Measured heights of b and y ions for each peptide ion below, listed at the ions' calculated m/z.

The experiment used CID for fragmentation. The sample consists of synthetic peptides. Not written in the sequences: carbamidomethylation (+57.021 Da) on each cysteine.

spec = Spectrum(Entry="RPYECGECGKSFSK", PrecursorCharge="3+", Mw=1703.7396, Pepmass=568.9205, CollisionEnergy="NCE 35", data=[(892.362,999,"b7"),(653.362,998,"y6"),(813.392,907,"y7"),(407.200,836,"y7^2"),(546.267,830,"b4"),(468.245,584,"y4"),(763.319,547,"b6"),(779.824,546,"b13^2"),(706.298,477,"b5"),(774.827,400,"y13^2"),(736.308,336,"b12^2"),(662.774,318,"b11^2"),(580.247,308,"y10^2"),(254.161,277,"b2"),(417.224,244,"b3"),(446.685,241,"b7^2"),(1052.392,223,"b8"),(382.163,208,"b6^2"),(644.768,194,"y11^2"),(1109.414,175,"b9"),(500.232,168,"y9^2"),(526.700,155,"b8^2"),(726.300,153,"y12^2"),(234.145,152,"y2"),(234.626,152,"y4^2"),(619.258,142,"b10^2"),(999.456,135,"y9"),(596.340,124,"y5"),(381.213,120,"y3"),(327.184,91,"y6^2"),(942.435,81,"y8"),(555.211,60,"b9^2"),(353.652,47,"b5^2"),(471.721,37,"y8^2"),(1237.509,33,"b10"),(1159.487,31,"y10"),(298.674,31,"y5^2"),(273.637,26,"b4^2"),(209.116,17,"b3^2"),(1288.530,8,"y11"),(1324.541,4,"b11")])

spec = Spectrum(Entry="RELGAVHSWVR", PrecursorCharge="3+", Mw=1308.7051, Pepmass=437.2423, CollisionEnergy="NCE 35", data=[(547.299,999,"y4"),(626.362,651,"b6"),(342.682,487,"y5^2"),(382.214,346,"b7^2"),(527.294,217,"b5"),(425.730,197,"b8^2"),(460.267,143,"y3"),(684.358,141,"y5"),(427.735,81,"y7^2"),(568.304,60,"b10^2"),(456.246,57,"y8^2"),(456.257,57,"b4"),(392.217,47,"y6^2"),(175.119,39,"y1"),(274.153,36,"y4^2"),(274.187,36,"y2"),(577.309,24,"y10^2"),(512.788,24,"y9^2"),(518.770,21,"b9^2"),(200.121,16,"b3^2"),(399.235,11,"b3"),(286.151,9,"b2"),(313.685,8,"b6^2"),(264.150,6,"b5^2"),(228.632,6,"b4^2"),(763.421,6,"b7"),(783.426,4,"y6"),(911.485,1,"y8"),(850.453,1,"b8"),(854.463,1,"y7")])

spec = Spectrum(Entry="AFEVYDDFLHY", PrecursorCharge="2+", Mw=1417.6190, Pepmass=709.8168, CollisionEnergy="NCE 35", data=[(972.410,999,"y7"),(809.346,438,"y6"),(1071.478,360,"y8"),(348.155,288,"b3"),(447.224,250,"b4"),(1200.521,224,"y9"),(619.280,159,"b10^2"),(694.320,154,"y5"),(610.287,154,"b5"),(219.113,148,"b2"),(579.293,133,"y4"),(319.140,75,"y2"),(432.224,61,"y3"),(600.764,57,"y9^2"),(674.298,56,"y10^2"),(486.709,50,"y7^2"),(840.341,50,"b7"),(1100.494,43,"b9"),(1237.552,43,"b10"),(725.314,31,"b6"),(987.409,30,"b8"),(536.243,4,"y8^2"),(405.177,1,"y6^2"),(1347.589,1,"y10")])

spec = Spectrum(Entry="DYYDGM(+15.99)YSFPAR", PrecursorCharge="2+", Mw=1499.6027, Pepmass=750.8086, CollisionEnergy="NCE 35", data=[(611.763,999,"y10^2"),(343.209,957,"y3"),(1158.408,716,"b9"),(490.277,702,"y4"),(1059.456,585,"y9"),(577.309,450,"y5"),(1011.340,396,"b8"),(944.429,389,"y8"),(740.373,355,"y6"),(924.308,267,"b7"),(1222.520,213,"y10"),(279.098,131,"b2"),(557.188,102,"b4"),(693.295,89,"y11^2"),(887.408,87,"y7"),(761.245,87,"b6"),(442.161,85,"b3"),(1326.498,53,"b11"),(614.209,44,"b5"),(472.718,15,"y8^2"),(1255.461,12,"b10"),(246.156,12,"y2"),(444.208,12,"y7^2"),(530.232,11,"y9^2"),(370.690,8,"y6^2")])

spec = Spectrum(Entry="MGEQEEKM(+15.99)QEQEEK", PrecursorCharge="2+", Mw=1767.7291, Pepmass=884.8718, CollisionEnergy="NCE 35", data=[(937.393,999,"y7"),(832.351,839,"b7"),(1194.531,757,"y9"),(790.358,757,"y6"),(1065.488,732,"y8"),(1236.487,547,"b10"),(747.298,526,"b12^2"),(1493.588,519,"b12"),(662.290,490,"y10^2"),(662.299,490,"y5"),(1323.573,425,"y10"),(704.256,406,"b6"),(1107.445,384,"b9"),(819.352,349,"y13^2"),(1364.546,348,"b11"),(533.248,336,"y8^2"),(533.257,336,"y4"),(979.386,328,"b8"),(575.213,301,"b5"),(446.170,273,"b4"),(405.198,230,"y3"),(1622.631,202,"b13"),(276.155,170,"y2"),(318.112,138,"b3"),(682.776,76,"b11^2")])

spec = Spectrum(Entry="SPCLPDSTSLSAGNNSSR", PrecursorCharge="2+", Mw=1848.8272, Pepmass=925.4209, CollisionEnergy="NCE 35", data=[(1392.635,999,"y14"),(792.359,282,"y8"),(458.207,197,"b4"),(634.290,170,"y6"),(1180.555,155,"y12"),(696.821,137,"y14^2"),(992.476,130,"y10"),(705.327,120,"y7"),(905.444,85,"y9"),(1093.523,82,"y11"),(1505.719,82,"y15"),(345.123,79,"b3"),(1058.482,71,"b10"),(833.378,71,"y16^2"),(881.905,69,"y17^2"),(753.363,63,"y15^2"),(670.286,60,"b6"),(1216.551,45,"b12"),(1145.514,40,"b11"),(1295.582,40,"y13"),(349.183,38,"y3"),(858.366,31,"b8"),(577.269,27,"y5"),(463.226,21,"y4"),(757.319,17,"b7"),(1665.750,16,"y16"),(945.398,12,"b9"),(1501.659,12,"b15"),(1387.616,9,"b14"),(1675.723,9,"b17"),(1273.573,8,"b13"),(1588.691,8,"b16"),(648.295,5,"y13^2"),(555.260,4,"b5"),(453.225,3,"y9^2"),(262.151,2,"y2"),(547.265,1,"y11^2")])

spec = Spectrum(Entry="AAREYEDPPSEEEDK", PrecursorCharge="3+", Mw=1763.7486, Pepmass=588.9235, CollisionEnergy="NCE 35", data=[(465.706,999,"y8^2"),(835.358,479,"b7"),(833.352,228,"y7"),(418.183,220,"b7^2"),(466.709,209,"b8^2"),(523.220,140,"y9^2"),(930.405,111,"y8"),(720.331,90,"b6"),(515.235,55,"b9^2"),(736.300,45,"y6"),(417.180,35,"y7^2"),(932.411,27,"b8"),(649.268,23,"y5"),(558.751,20,"b10^2"),(262.140,16,"y2"),(1045.432,15,"y9"),(520.225,14,"y4"),(669.273,13,"y11^2"),(360.669,12,"b6^2"),(623.273,10,"b11^2"),(809.829,8,"b14^2"),(687.794,8,"b12^2"),(428.225,8,"b4"),(811.844,7,"y13^2"),(391.182,6,"y3"),(299.183,5,"b3"),(847.363,2,"y14^2"),(296.148,1,"b5^2"),(196.095,1,"y3^2"),(591.289,1,"b5"),(1174.475,1,"y10"),(1029.464,1,"b9"),(1116.496,1,"b10"),(325.137,1,"y5^2"),(260.616,1,"y4^2"),(1245.538,1,"b11"),(1374.581,1,"b12")])